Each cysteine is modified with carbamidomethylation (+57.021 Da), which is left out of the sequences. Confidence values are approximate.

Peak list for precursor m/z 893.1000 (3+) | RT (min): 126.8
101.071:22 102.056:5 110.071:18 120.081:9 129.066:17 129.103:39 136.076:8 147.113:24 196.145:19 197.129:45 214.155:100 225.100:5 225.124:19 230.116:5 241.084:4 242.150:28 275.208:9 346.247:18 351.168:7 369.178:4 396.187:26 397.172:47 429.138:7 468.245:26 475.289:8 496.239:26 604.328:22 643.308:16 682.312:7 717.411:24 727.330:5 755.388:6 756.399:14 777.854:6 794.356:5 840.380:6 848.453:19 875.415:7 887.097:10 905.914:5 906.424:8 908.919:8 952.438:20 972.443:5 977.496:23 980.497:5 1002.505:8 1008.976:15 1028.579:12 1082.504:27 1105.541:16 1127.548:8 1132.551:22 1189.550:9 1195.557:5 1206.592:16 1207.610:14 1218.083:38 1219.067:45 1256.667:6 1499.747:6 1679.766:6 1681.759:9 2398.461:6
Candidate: QIGDVFISHSQEETQEMLEEAKK via the M+1 peak (confidence 0.90)
Modified residues: none
Elemental formula: C114H182N30O42S
Share of listed intensity explained: 70%
Bond coverage: 17 of 22
From protein: Prefoldin subunit 4 (PFDN4, Q9NQP4)
Neutral mass: 2676.278 Da (M+1 peak)
Marked peaks:
m/z 147.113: y1
m/z 275.208: y2
m/z 346.247: y3
m/z 475.289: y4
m/z 604.328: y5
m/z 717.411: y6
m/z 848.453: y7
m/z 977.496: y8
m/z 1105.541: y9
m/z 1206.592: y10
m/z 1679.766: y14
m/z 840.380: y14²⁺
m/z 908.919: y15²⁺
m/z 952.438: y16²⁺
m/z 1008.976: y17²⁺
m/z 1082.504: y18²⁺
m/z 1189.550: y20²⁺
m/z 1218.083: y21²⁺
m/z 242.150: b2
m/z 129.103: y1-H2O
m/z 225.124: b2-NH3
m/z 396.187: b4-H2O
m/z 397.172: b4-NH3
m/z 496.239: b5-NH3
m/z 643.308: b6-NH3
m/z 756.399: b7-NH3
m/z 980.497: b9-NH3
m/z 1195.557: b11-NH3
m/z 727.330: b13-NH3²⁺
m/z 777.854: b14-NH3²⁺
m/z 1681.759: b15-H2O
m/z 905.914: b16-H2O²⁺
m/z 906.424: b16-NH3²⁺
m/z 101.071: a1
m/z 214.155: a2
m/z 887.097: precursor-NH3³⁺
m/z 102.056: imm. E
m/z 110.071: imm. H
m/z 120.081: imm. F

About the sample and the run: Sample species: Homo sapiens. Recorded for this sample: material: cell line. Method used for fragmentation: HCD.